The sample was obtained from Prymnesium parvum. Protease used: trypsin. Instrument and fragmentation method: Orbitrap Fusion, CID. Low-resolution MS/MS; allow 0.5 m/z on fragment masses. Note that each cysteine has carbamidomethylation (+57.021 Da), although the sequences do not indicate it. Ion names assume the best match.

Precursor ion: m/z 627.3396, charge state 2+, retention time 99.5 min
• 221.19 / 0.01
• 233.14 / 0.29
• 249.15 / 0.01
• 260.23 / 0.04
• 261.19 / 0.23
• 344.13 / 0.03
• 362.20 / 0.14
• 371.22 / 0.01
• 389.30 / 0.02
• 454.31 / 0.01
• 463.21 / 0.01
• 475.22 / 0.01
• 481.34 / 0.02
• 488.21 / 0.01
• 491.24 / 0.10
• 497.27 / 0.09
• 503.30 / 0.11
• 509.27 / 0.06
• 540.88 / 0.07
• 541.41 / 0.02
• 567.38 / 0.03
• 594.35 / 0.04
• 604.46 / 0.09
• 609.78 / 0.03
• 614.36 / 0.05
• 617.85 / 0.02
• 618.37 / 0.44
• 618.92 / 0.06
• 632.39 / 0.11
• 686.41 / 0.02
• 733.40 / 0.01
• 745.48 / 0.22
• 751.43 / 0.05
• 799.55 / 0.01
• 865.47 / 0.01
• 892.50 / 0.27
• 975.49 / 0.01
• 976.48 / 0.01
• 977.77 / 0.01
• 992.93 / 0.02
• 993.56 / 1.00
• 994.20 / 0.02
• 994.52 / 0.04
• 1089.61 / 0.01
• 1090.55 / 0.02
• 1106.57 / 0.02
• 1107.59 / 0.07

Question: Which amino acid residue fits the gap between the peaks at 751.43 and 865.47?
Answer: The distance between the peaks is 114.04, which fits the residue mass of asparagine (N), 114.04.

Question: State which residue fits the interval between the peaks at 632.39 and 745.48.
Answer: It works out to 113.09, which fits leucine or isoleucine (L/I) (residue mass 113.08).

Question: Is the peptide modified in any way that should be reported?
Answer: No modification to report.

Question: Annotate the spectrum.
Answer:
a_2: 233.14
y_2: 260.23
b_2: 261.19
b_3-H2O: 344.13
b_3: 362.20
y_3: 389.30
a_4: 481.34
b_4-H2O: 491.24
y_8^2+: 497.27
y_4: 503.30
b_4: 509.27
a_5: 594.35
b_5-H2O: 604.46
y_5-H2O: 614.36
parent-H2O^2+: 618.37
y_5: 632.39
b_6-H2O: 733.40
y_6: 745.48
b_6: 751.43
b_7: 865.47
y_7: 892.50
y_8: 993.56
b_8: 994.52
b_9: 1107.59

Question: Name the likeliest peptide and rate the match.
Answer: FITFIENELK (confident)

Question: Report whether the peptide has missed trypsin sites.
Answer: Zero.